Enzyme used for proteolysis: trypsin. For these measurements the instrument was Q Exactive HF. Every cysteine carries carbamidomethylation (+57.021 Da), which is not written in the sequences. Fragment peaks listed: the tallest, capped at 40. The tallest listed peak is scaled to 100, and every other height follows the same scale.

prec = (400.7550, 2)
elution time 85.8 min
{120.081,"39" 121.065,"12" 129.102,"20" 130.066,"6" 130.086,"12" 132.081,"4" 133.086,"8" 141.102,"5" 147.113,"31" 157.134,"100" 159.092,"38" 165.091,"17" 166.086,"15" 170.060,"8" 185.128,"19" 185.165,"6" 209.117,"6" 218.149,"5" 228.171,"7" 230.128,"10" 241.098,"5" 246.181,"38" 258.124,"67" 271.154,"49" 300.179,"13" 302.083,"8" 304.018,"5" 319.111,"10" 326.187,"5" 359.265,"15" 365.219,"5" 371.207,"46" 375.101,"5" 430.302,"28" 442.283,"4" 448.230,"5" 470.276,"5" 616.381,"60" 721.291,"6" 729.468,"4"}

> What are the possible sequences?
ALWAIVK
Probability: 0.99

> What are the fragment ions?
* 129.102 = y1-18
* 130.086 = y1-17
* 147.113 = y1
* 157.134 = a2
* 159.092 = imm(W)
* 185.128 = b2
* 228.171 = y2-18
* 230.128 = int(WA-28)
* 246.181 = y2
* 258.124 = int(WA)
* 300.179 = y5-17^2+
* 359.265 = y3
* 371.207 = b3
* 430.302 = y4
* 470.276 = int(WAIV)
* 616.381 = y5
* 729.468 = y6

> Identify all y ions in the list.
y1, y2, y3, y4, y5 and y6.

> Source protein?
Glycosyltransferase (HCBAA847_1935, A0AAI8MP47), residues 246 to 252.

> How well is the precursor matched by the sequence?
Expected m/z 400.7551; deviation -0.2 ppm.